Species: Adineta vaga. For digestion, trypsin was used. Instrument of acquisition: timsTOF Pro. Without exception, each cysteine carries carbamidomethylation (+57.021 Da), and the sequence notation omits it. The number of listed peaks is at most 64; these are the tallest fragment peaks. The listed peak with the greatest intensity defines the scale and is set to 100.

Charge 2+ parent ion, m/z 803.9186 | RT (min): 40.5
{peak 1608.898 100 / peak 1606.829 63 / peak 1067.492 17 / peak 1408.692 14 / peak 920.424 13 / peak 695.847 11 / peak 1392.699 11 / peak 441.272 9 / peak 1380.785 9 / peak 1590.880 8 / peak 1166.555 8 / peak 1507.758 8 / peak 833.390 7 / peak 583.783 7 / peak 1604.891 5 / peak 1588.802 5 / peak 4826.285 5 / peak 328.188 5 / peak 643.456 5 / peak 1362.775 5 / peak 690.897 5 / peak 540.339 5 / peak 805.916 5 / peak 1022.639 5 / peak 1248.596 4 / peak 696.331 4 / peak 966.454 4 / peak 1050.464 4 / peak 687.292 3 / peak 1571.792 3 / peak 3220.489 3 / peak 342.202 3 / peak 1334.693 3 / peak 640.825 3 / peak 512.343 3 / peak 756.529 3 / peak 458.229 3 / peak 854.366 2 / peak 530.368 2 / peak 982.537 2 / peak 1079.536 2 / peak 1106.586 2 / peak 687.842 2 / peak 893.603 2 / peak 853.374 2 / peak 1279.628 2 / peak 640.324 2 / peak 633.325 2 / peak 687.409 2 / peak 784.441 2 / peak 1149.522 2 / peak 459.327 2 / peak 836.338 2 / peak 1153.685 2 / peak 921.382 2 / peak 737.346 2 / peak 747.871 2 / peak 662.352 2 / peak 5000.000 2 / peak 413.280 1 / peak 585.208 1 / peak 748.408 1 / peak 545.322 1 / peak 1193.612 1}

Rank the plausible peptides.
{"VVEIVFSHANYNSK": "99%"}

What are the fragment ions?
* 328.188 = b3
* 342.202 = internal-VEI
* 441.272 = b4
* 512.343 = a5
* 540.339 = b5
* 583.783 = y10 2+
* 640.324 = y11 2+
* 687.409 = b6
* 695.847 = y12-H2O 2+
* 696.331 = y6
* 833.390 = y7
* 920.424 = y8
* 982.537 = b9
* 1050.464 = y9-NH3
* 1067.492 = y9
* 1166.555 = y10
* 1408.692 = y12
* 1507.758 = y13
* 1606.829 = p

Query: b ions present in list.
b3, b4, b5, b6 and b9.